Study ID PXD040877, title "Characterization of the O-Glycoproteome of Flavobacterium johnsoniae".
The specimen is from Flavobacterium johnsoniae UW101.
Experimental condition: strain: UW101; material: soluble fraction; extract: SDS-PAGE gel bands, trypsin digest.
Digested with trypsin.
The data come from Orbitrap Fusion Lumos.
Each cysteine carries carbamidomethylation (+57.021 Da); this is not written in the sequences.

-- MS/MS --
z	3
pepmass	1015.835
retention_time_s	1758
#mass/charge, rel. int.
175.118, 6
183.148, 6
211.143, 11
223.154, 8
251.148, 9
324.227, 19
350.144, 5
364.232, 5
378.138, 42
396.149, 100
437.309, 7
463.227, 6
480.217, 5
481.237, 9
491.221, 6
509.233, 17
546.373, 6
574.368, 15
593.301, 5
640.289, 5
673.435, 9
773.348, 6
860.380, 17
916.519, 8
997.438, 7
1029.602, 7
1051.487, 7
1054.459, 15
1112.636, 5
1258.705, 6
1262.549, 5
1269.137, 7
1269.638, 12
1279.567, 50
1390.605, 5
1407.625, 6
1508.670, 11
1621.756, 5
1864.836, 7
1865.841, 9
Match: EEHIPILIHVNELTQPQGHSTSGSHER
ID confidence: 0.90
Mods: none
Bonds covered: 12 of 26
Source protein: 3-methyl-2-oxobutanoate dehydrogenase (2-methylpropanoyl-transferring) (Fjoh_4512, A5FBA2)
Residues: 275-301
Protein's organism: Flavobacterium johnsoniae
Precursor neutral mass: 3044.483 Da
Order not shown by the fragments: E1-H3, P5-V10, N11-E12, P16-Q17, T21-E26
Matched peaks: y1 175.12; int. IP-CO 183.15; int. IP 211.14; int. HI-CO 223.15; int. HI 251.15; int. IPI 324.23; int. LIH 364.23; b3-H2O 378.14; b3 396.15; int. IPIL 437.31; int. HVNE 480.22; a4 481.24; b4-H2O 491.22; b4 509.23; int. PILIH 574.37; y12++ 640.29; int. PILIHV 673.44; y7 773.35; y8 860.38; y9 997.44; y10 1054.46; y12-NH3 1262.55; y23++ 1269.14; y23++ iso1 1269.64; y12 1279.57; y13-NH3 1390.61; y13 1407.63; y14 1508.67; y15 1621.76; y17 1864.84; y17 iso1 1865.84